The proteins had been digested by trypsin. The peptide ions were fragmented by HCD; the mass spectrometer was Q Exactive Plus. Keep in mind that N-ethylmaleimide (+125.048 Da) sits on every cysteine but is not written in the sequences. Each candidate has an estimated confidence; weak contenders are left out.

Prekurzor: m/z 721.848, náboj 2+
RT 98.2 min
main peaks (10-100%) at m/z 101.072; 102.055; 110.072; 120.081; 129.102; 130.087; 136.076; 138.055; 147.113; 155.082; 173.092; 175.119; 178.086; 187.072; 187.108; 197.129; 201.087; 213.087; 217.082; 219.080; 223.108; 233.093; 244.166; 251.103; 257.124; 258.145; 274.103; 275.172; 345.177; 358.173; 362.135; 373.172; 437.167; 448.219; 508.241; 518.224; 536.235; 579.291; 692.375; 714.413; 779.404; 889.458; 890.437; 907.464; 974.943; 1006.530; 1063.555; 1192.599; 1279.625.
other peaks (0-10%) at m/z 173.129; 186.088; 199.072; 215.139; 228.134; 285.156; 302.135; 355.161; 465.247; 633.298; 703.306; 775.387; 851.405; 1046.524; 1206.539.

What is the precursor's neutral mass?
It is 1441.681 Da, since (m/z − 1.00728) × 2 gives that value.

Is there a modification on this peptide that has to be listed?
Yes. Modification(s): oxidation to kynurenine on W10.

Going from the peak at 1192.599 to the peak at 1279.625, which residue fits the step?
A residue mass of 87.032, that of serine (S), matches the observed gap of 87.026.

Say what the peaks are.
136.076 (immonium Y), 907.464 (y7), 779.404 (y6), 129.102 (y1-H2O), 1063.555 (y9), 890.437 (y7-NH3), 223.108 (a2), 251.103 (b2), 147.113 (y1), 579.291 (y4), 362.135 (b3-H2O), 518.224 (b5-H2O), 373.172 (int. SEGV), 233.093 (b2-H2O), 101.072 (immonium Q), 692.375 (y5), 130.087 (y1-NH3), 274.103 (int. SEG), 102.055 (immonium E), 1192.599 (y10), 258.145 (y2-NH3), 508.241 (a5), 437.167 (b4), 275.172 (y2), 217.082 (int. SE), 1006.530 (y8), 448.219 (y3-NH3), 1279.625 (y11), 187.072 (int. EG), 536.235 (b5), 889.458 (y7-H2O), 1046.524 (y9-NH3), 465.247 (y3), 285.156 (int. GVQ), 228.134 (int. VQ), 199.072 (int. SE-H2O)

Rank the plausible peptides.
YSEGVQSLNW(kyn)QK
Confidence: probable, 90%

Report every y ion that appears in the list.
y1, y2, y3, y4, y5, y6, y7, y8, y9, y10 and y11.

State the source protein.
FACT complex subunit spt16 (dre4, Q8IRG6), residues 899 to 910.